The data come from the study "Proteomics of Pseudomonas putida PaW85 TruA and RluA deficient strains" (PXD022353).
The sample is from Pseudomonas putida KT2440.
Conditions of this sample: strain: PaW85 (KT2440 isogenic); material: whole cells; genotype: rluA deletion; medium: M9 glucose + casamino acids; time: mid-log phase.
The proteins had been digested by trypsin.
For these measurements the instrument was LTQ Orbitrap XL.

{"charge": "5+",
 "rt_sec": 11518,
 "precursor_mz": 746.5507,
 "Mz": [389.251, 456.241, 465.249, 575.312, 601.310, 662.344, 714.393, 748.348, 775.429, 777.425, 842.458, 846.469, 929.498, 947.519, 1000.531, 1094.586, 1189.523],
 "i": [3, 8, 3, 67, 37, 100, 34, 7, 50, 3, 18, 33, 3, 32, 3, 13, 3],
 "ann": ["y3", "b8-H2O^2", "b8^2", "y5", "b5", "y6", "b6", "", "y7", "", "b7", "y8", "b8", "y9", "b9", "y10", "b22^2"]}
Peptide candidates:
- MRELALQSANGSNSDDDRASMQQEFTALSGELTR (prob. 0.90)
Mods: none; Chemical formula: C150H246N48O59S2; Backbone bonds with an ion: 13 of 33; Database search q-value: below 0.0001; Protein match: Flagellin (fliC, Q88ES5); Species: Pseudomonas putida